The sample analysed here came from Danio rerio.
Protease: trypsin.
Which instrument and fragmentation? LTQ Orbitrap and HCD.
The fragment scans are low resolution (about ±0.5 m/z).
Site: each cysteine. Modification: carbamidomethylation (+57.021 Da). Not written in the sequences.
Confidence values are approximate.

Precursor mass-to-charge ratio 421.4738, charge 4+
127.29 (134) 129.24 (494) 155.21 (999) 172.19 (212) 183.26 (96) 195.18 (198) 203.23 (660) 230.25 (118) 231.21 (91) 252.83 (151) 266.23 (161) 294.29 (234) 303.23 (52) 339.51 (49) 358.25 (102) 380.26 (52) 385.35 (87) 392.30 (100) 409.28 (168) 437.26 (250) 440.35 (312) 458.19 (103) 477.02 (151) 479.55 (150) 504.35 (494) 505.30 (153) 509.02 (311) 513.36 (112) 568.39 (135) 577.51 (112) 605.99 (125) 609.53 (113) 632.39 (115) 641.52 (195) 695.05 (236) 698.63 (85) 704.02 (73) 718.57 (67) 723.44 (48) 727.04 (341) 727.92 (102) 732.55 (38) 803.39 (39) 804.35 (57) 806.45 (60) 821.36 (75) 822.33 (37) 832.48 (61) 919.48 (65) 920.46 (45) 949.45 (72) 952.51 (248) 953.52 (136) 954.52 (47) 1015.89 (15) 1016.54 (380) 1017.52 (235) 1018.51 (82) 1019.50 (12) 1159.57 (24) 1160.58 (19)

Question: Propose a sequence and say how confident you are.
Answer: VMGNAGHPSSLKPIM[Oxidation]K, 99%

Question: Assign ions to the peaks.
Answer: [(203.23, "a2"), (129.24, "y1-H2O"), (504.35, "y4"), (1016.54, "y9"), (727.04, "y14 2+"), (509.02, "y9 2+"), (1017.52, "y9 13C"), (294.29, "y2"), (641.52, "y12 2+"), (505.30, "y4 13C"), (252.83, "y4 2+"), (568.39, "y10-H2O 2+"), (605.99, "y11 2+"), (632.39, "y5"), (513.36, "b15 3+ or b6-NH3"), (577.51, "y10 2+"), (385.35, "y10 3+ or b4-NH3"), (698.63, "y13 2+"), (919.48, "y8"), (832.48, "y7")]

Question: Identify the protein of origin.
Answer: Vitellogenin 6 precursor (vtg6, A0A8M1NG90), residues 494 to 509 (not unique: other genes encoding it, 5).

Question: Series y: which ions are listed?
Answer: y2, y4, y5, y7, y8, y9, y10, y11, y12, y13 and y14.

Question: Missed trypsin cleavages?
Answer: No, none.

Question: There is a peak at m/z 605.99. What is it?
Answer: The signal at m/z 605.99 corresponds to y11 2+, namely the last 11 residues (GHPSSLKPIMK), charge 2+.